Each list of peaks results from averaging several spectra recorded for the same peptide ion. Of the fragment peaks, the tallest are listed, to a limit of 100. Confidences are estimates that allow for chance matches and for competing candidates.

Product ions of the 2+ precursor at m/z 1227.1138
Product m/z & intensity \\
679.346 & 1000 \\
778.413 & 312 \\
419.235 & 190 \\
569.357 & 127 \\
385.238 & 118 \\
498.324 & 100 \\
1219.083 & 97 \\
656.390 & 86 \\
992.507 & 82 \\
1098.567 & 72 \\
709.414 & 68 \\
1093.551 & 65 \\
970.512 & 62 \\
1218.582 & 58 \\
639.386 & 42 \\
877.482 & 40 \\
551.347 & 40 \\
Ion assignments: 385.238 b(4)+, 419.235 y(3)+, 498.324 b(5)+, 551.347 b(6)-H2O+, 569.357 b(6)+, 656.390 b(7)+, 679.346 y(5)+, 709.414 b(8)-H2O+, 778.413 y(6)+, 877.482 y(7)+, 970.512 b(10)+, 992.507 y(8)+, 1093.551 y(9)+, 1098.567 b(11)+, 1218.582 precursor-NH3++, 1219.083 precursor-NH3++ iso1
First choice: SLAIIASADQQMMTDVVPYPFR - firm
PTMs: none
Theoretical neutral mass: 2452.2131 Da
Backbone bonds with an ion: 12 of 21

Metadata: This sample is of Zea mays origin. Fragmented by CID.